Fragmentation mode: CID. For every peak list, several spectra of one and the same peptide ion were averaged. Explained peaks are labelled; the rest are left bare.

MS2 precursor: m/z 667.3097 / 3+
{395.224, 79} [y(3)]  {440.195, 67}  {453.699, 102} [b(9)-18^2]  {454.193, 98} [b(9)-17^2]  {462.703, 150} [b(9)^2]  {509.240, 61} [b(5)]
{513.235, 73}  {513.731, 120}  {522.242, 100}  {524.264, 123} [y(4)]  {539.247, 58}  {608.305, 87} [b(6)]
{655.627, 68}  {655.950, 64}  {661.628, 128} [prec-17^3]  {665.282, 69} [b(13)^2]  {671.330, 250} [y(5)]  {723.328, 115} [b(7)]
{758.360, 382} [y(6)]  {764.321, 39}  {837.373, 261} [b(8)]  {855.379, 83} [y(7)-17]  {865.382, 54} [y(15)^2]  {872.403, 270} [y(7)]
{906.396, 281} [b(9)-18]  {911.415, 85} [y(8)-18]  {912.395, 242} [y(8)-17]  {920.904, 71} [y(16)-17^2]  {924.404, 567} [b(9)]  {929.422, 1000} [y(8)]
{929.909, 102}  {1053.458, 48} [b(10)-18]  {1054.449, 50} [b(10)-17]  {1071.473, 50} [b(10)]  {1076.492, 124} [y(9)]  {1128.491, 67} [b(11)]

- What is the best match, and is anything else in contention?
  AAQTHVDNSFGNSFEFTK
Reliability: 0.99
Lower-ranked matches: n/a

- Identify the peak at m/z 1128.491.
  m/z 1128.491, ion b(11), the first 11 residues (AAQTHVDNSFG), charge 1+.

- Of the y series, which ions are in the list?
  y3, y4, y5, y6, y7, y8, y9 and y15.

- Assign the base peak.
  m/z 929.422 is labelled y(8), which refers to the last 8 residues (GNSFEFTK), charge 1+.